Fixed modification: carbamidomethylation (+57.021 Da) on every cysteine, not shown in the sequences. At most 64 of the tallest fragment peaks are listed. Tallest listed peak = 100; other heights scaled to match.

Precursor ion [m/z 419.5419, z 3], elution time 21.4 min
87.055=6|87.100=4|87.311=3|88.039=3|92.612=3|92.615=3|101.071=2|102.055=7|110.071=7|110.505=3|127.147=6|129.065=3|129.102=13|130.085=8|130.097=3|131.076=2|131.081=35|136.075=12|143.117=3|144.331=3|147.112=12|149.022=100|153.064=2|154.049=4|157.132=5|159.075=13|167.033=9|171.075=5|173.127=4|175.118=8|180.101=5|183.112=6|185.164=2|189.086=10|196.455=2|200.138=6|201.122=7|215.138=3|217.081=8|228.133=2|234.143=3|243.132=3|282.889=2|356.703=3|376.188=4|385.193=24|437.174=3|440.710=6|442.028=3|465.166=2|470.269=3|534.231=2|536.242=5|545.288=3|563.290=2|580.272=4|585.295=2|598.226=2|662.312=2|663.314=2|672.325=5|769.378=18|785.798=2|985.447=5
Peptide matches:
#1 SAISEPSDHVSK [99%]
Modifications: none; Formula: C52H85N15O21; Precursor error: -0.5 ppm; Protein match: Msx2-interacting protein (SPEN, A0A671YPP0); Location: 2068-2079; Protein's organism: Sparus aurata; Order taken from the database: S1-A2, S4-E5, P6-D8, H9-V10
Identified fragments:
m/z 147.11: y1
m/z 234.14: y2
m/z 470.27: y4
m/z 769.38: y7
m/z 385.19: y7(2+)
m/z 985.45: y9
m/z 159.08: b2
m/z 129.10: y1-18
m/z 130.09: y1-17
m/z 376.19: y7-18(2+)
m/z 440.71: y8-18(2+)
m/z 131.08: a2
m/z 437.17: internal PSDH
m/z 536.24: internal PSDHV
m/z 88.04: imm. D
m/z 102.06: imm. E
m/z 110.07: imm. H

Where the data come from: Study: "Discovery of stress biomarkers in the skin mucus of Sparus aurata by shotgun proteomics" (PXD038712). Sample source (organism): Sparus aurata. Conditions of this sample: material: skin mucus; treatment: hypoxia. Proteolytic enzyme: trypsin. The instrument was Q Exactive.